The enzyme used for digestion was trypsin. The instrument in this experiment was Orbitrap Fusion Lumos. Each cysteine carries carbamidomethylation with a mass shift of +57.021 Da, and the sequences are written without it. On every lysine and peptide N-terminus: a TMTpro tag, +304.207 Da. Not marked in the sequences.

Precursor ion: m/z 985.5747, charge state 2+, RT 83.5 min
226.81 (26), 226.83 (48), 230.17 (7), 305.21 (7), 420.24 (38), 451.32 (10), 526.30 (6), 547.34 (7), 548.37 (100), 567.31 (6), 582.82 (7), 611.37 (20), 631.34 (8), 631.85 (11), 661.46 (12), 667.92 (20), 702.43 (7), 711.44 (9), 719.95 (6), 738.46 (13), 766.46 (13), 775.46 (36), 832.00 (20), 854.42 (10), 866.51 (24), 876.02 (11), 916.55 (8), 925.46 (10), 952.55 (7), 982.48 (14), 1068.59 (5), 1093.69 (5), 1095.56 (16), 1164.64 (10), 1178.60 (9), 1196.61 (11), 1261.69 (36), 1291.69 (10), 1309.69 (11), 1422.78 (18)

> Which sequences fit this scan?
{"N[Deamidated]FESAAGLTIIPK": 0.99}

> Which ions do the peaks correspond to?
tag ion at 305.21; b1 at 420.24; y1 at 451.32; y2 at 548.37; b2 at 567.31; y3 at 661.46; y11^2+ at 702.43; b5 at 854.42; b6 at 925.46; b7 at 982.48; b8 at 1095.56; b9-H2O at 1178.60; b9 at 1196.61; b10-H2O at 1291.69; b10 at 1309.69; b11 at 1422.78

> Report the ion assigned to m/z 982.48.
m/z 982.48 is due to b7, that is, the first 7 residues (NFESAAG), charge 1+.

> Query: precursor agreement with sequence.
m/z (calc) = 985.5763; error = -1.7 ppm.

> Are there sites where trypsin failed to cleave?
Missed cleavages: none.

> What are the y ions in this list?
y1, y2, y3 and y11.